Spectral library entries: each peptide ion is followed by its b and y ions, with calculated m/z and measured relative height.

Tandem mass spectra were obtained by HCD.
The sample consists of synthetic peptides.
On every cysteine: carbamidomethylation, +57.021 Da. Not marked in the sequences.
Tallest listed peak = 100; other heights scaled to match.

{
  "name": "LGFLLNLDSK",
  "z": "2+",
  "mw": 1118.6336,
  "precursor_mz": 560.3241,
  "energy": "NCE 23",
  "mz": [689.383, 475.271, 576.299, 318.181, 802.467, 1006.557, 431.265, 949.535, 234.145, 544.349, 171.113, 349.172, 462.256, 886.503, 503.782, 658.392, 147.113, 771.476, 401.737, 973.535],
  "height": [100, 61, 59, 57, 57, 40, 32, 26, 20, 20, 19, 13, 11, 9, 5, 4, 3, 3, 2, 2],
  "label": ["y6", "y8^2", "y5", "b3", "y7", "y9", "b4", "y8", "y2", "b5", "b2", "y3", "y4", "b8", "y9^2", "b6", "y1", "b7", "y7^2", "b9"]
}

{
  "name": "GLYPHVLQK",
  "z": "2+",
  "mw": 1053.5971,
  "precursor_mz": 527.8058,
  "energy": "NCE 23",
  "mz": [721.436, 442.753, 361.221, 334.176, 334.182, 884.499, 171.113, 908.499, 312.695, 147.113, 624.383, 388.255, 780.440, 487.324, 667.356, 275.171, 568.288, 499.295, 431.229, 454.753],
  "height": [100, 51, 36, 18, 18, 15, 9, 8, 8, 6, 6, 5, 4, 4, 3, 3, 1, 1, 1, 1],
  "label": ["y6", "y7^2", "y6^2", "b3", "b6^2", "y7", "b2", "b8", "y5^2", "y1", "y5", "y3", "b7", "y4", "b6", "y2", "b5", "y8^2", "b4", "b8^2"]
}

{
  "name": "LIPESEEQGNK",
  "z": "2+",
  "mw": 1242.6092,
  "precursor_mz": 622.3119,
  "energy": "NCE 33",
  "mz": [509.228, 1017.448, 791.353, 147.113, 920.396, 704.321, 227.175, 575.278, 446.236, 318.177, 261.156, 565.770],
  "height": [100, 36, 29, 14, 12, 10, 7, 7, 6, 4, 4, 3],
  "label": ["y9^2", "y9", "y7", "y1", "y8", "y6", "b2", "y5", "y4", "y3", "y2", "y10^2"]
}

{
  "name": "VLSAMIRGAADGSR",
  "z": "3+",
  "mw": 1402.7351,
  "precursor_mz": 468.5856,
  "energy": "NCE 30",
  "mz": [596.299, 652.841, 319.172, 552.783, 213.160, 517.264, 633.295, 175.119, 451.744, 434.199, 505.237, 395.202, 300.192, 576.274, 262.151, 502.269],
  "height": [100, 23, 12, 8, 6, 4, 3, 3, 2, 1, 1, 1, 1, 1, 1, 1],
  "label": ["y12^2", "y13^2", "y3", "y11^2", "b2", "y10^2", "y7", "y1", "y9^2", "y4", "y5", "y8^2", "b3", "y6", "y2", "b5"]
}

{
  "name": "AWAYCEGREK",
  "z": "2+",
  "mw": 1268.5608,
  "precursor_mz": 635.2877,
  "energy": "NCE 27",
  "mz": [1012.452, 258.124, 506.729, 941.415, 778.351, 329.161, 599.769, 471.211, 618.321, 489.278, 994.420, 1123.463, 147.113, 389.679, 492.224, 276.155, 497.714, 652.255],
  "height": [100, 70, 55, 54, 48, 37, 34, 20, 14, 13, 7, 7, 5, 3, 3, 3, 1, 1],
  "label": ["y8", "b2", "y8^2", "y7", "y6", "b3", "y9^2", "y7^2", "y5", "y4", "b8", "b9", "y1", "y6^2", "b4", "y2", "b8^2", "b5"]
}

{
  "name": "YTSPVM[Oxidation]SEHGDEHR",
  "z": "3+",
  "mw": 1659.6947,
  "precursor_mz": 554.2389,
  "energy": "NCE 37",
  "mz": [750.328, 613.269, 312.178, 966.402, 557.223, 655.283, 175.119, 441.220, 375.668, 606.757, 265.118, 879.370, 698.799, 483.705, 1113.438, 556.247, 1212.506, 553.235, 749.323, 440.189, 307.138],
  "height": [100, 94, 87, 76, 64, 64, 60, 51, 32, 31, 30, 30, 29, 22, 19, 15, 9, 9, 7, 3, 2],
  "label": ["y6", "y5", "y2", "y8", "y9^2", "y11^2", "y1", "y3", "y6^2", "y10^2", "b2", "y7", "y12^2", "y8^2", "y9", "y4", "y10", "b10^2", "y13^2", "y7^2", "y5^2"]
}

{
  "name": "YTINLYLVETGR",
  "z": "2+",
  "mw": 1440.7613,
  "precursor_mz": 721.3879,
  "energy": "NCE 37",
  "mz": [837.446, 674.383, 333.188, 1064.573, 265.118, 561.299, 950.531, 462.231, 1177.658, 175.119, 232.140, 492.245, 605.329, 1278.705, 378.202, 768.393],
  "height": [100, 73, 66, 63, 56, 53, 37, 36, 26, 21, 12, 10, 6, 6, 4, 1],
  "label": ["y7", "y6", "y3", "y9", "b2", "y5", "y8", "y4", "y10", "y1", "y2", "b4", "b5", "y11", "b3", "b6"]
}

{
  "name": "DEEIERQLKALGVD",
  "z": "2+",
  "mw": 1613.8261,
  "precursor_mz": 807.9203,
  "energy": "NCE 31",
  "mz": [606.815, 1013.490, 663.357, 1141.585, 374.119, 245.077, 750.407, 741.402, 900.406, 1212.622, 403.219, 602.351, 233.113, 474.256, 772.347, 691.867, 685.886, 290.135, 571.296, 487.203, 621.364, 999.595, 1128.637, 500.301, 616.246, 715.435, 450.707, 1325.706, 1241.721, 1382.727, 564.822, 843.493, 134.045, 507.249, 1370.764],
  "height": [100, 80, 56, 52, 52, 38, 29, 26, 24, 22, 19, 19, 17, 15, 15, 15, 12, 12, 11, 9, 9, 6, 6, 4, 4, 4, 3, 3, 3, 2, 2, 1, 1, 1, 1],
  "label": ["b10^2", "b8", "b11^2", "b9", "b3", "b2", "y13^2", "b13^2", "b7", "b10", "y4", "y6", "y2", "y5", "b6", "b12^2", "y12^2", "y3", "b9^2", "b4", "y11^2", "y9", "y10", "y9^2", "b5", "y7", "b7^2", "b11", "y11", "b12", "y10^2", "y8", "y1", "b8^2", "y12"]
}

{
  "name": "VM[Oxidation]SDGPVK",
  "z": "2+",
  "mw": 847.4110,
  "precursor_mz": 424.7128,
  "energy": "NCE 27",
  "mz": [602.314, 749.350, 400.255, 247.111, 147.113, 375.179, 515.282, 506.192, 449.170, 702.313, 343.234, 334.143],
  "height": [100, 54, 24, 19, 15, 12, 6, 4, 3, 2, 2, 1],
  "label": ["y6", "y7", "y4", "b2", "y1", "y7^2", "y5", "b5", "b4", "b7", "y3", "b3"]
}